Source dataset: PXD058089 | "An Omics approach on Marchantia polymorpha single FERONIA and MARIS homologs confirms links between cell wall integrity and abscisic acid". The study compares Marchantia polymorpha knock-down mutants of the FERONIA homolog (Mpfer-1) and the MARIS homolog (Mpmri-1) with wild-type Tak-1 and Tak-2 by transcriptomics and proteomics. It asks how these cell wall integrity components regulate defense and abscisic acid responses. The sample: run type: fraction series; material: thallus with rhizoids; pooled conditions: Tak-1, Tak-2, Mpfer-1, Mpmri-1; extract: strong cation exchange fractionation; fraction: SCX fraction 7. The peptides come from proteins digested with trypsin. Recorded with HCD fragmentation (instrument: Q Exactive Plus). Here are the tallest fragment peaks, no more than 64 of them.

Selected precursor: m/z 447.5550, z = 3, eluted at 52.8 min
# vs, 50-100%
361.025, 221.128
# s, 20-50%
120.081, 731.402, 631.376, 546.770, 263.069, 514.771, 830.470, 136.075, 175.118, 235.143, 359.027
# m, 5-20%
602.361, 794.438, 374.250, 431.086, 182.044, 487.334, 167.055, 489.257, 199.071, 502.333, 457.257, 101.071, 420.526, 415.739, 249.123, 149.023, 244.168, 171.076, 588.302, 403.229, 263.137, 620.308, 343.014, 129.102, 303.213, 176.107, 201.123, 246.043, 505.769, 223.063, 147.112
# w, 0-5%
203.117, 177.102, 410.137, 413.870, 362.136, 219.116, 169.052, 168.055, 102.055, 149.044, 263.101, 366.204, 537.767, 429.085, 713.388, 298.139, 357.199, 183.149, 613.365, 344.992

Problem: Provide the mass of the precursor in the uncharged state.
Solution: 1339.643 Da, found by subtracting 1.00728 from the m/z and multiplying the difference by 3.

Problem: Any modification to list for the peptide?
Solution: Yes. The peptide carries the following: oxidation on M4.

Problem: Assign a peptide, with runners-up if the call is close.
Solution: TFDM(ox)VEDIAKR (very high, 99%)

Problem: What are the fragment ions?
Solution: y1 +R 175.118 | y2 +K 303.213 | y3 +A 374.250 | y4 +I 487.334 | y4(2+) 244.168 | y5 +D 602.361 | y6 +E 731.402 | y6(2+) 366.204 | y7 +V 830.470 | y7(2+) 415.739 | y8(2+) +M(ox) 489.257 | y9(2+) +D 546.770 | y10(2+) +F 620.308 | y10(3+) 413.870 | b2 +TF 249.123 | y6-H2O 713.388 | y6-H2O(2+) 357.199 | y8-CH4SO(2+) 457.257 | y9-CH4SO(2+) 514.771 | y9-H2O(2+) 537.767 | y10-CH4SO(2+) 588.302 | a2 221.128 | int DM(ox) 263.069 | int FD 263.101 | int DM(ox)V 362.136 | int FDM(ox) 410.137 | imm(E) 102.055 | imm(F) 120.081